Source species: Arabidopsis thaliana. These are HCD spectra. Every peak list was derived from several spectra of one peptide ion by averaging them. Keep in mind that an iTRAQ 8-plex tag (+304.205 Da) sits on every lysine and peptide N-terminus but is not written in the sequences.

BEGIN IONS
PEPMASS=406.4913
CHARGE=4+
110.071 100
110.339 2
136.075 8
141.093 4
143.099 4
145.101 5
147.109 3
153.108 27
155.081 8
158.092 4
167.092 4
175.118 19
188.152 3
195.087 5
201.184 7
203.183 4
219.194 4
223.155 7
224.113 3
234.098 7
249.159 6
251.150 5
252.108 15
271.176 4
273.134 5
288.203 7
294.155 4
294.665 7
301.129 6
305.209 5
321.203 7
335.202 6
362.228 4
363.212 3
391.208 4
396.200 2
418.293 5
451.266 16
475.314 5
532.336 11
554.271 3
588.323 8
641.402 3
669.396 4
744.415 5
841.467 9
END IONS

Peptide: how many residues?
Length: 12 residues.

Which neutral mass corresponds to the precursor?
(m/z − 1.00728) × 4 = 1621.936 Da.

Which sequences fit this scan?
IGGHLPGVHYIR
Probability: 99%

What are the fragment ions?
175.118 = y1, 288.203 = y2, 451.266 = y3, 588.323 = y4, 294.665 = y4(2+), 744.415 = y6, 841.467 = y7, 418.293 = b1, 475.314 = b2, 532.336 = b3, 669.396 = b4, 335.202 = b4(2+), 158.092 = y1-17, 271.176 = y2-17, 641.402 = a4, 155.081 = int(PG), 167.092 = int(GH-28), 195.087 = int(GH), 223.155 = int(HL-28), 251.150 = int(HL), 252.108 = int(GGH), 273.134 = int(HY-28), 294.155 = int(GVH), 301.129 = int(HY), 391.208 = int(PGVH), 554.271 = int(PGVHY), 110.071 = H immonium, 136.075 = Y immonium, 305.209 = whole tag

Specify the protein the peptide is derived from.
Monodehydroascorbate reductase, chloroplastic/mitochondrial (MDAR5, P92947), residues 190 to 201.

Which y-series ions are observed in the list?
y1, y2, y3, y4, y6 and y7.